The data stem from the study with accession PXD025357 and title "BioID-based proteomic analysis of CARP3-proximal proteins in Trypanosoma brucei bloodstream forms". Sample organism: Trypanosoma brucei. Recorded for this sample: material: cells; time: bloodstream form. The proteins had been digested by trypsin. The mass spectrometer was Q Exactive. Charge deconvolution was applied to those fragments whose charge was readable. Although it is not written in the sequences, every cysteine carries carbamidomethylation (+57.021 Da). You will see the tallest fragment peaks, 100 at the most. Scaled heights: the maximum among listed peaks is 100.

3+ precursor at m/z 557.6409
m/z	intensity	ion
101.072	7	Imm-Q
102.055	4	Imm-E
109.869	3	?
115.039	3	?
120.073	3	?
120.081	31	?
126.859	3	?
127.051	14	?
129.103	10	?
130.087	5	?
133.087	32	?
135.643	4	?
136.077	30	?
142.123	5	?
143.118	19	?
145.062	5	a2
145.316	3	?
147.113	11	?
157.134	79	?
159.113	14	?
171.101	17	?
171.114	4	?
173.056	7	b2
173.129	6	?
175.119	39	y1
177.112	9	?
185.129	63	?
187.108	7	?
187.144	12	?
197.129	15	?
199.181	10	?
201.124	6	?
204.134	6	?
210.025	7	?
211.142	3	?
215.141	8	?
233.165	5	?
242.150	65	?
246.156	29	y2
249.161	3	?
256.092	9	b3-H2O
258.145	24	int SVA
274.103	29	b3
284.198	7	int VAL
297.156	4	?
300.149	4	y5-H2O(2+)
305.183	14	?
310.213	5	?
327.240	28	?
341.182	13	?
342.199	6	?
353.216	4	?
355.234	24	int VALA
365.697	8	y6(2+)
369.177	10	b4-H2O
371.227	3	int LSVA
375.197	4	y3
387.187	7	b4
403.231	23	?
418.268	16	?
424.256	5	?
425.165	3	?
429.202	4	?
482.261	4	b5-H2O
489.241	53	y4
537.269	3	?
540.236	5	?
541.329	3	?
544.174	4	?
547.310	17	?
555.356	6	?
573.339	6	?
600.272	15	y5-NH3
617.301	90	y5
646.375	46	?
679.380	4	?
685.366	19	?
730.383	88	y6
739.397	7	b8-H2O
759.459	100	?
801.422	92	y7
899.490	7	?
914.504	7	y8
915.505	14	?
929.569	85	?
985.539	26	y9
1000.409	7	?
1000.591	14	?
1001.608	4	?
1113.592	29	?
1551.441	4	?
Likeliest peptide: GDTLLSVALALQNEAR
Match probability: 0.99
Calculated monoisotopic mass: 1669.8999 Da
Mass error: +0.6 ppm
Intensity explained: 37%
Cleavages seen: 12 of 15
From protein: LMBR1-like membrane protein (Tb03.1J15.480, Q57XX2)
Protein's organism: Trypanosoma brucei
Neutral mass: 1669.901 Da